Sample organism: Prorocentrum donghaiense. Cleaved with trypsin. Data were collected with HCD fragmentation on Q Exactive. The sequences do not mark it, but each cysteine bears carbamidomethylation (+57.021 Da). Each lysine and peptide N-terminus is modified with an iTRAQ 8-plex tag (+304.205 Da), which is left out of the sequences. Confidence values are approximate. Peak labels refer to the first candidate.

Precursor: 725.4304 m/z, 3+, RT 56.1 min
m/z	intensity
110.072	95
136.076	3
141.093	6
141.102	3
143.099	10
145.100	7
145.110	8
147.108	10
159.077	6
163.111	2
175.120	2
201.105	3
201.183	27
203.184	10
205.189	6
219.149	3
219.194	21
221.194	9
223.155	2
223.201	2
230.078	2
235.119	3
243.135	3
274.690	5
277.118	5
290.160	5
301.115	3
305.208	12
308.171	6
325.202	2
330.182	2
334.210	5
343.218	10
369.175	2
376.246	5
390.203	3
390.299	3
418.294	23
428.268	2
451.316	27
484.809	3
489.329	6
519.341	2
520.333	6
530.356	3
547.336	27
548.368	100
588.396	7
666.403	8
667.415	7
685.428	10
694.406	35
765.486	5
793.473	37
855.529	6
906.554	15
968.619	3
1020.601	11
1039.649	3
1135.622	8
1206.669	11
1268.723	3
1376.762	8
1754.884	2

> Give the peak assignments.
451.316 → y1
548.368 → y2
274.690 → y2^2+
685.428 → y3
343.218 → y3^2+
855.529 → y5
428.268 → y5^2+
968.619 → y6
484.809 → y6^2+
1039.649 → y7
520.333 → y7^2+
1268.723 → y9
418.294 → b1
547.336 → b2
694.406 → b3
793.473 → b4
906.554 → b5
1020.601 → b6
1135.622 → b7
1206.669 → b8
1376.762 → b10
530.356 → y2-H2O
667.415 → y3-H2O
390.299 → a1
519.341 → a2
666.403 → a3
230.078 → int(NN[Deamidated])
235.119 → int(HP)
277.118 → int(EF)
301.115 → int(NN[Deamidated]A)
308.171 → int(GIH)
110.072 → immonium H

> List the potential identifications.
- LEFVINN[Deamidated]AIGIHPK (prob. 0.98)

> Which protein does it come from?
pyruvate, water dikinase (PCOR1329_LOCUS41123, A0ABN9TR41, Prorocentrum cordatum), residues 645 to 658; it is shared, with other genes numbering 5.

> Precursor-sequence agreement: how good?
We calculate m/z 725.4313, so the error is -1.2 ppm.

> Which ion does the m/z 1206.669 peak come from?
Ion b8 is the peak at m/z 1206.669: the first 8 residues (LEFVINNA), charge 1+.

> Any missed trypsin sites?
Missed cleavages: none.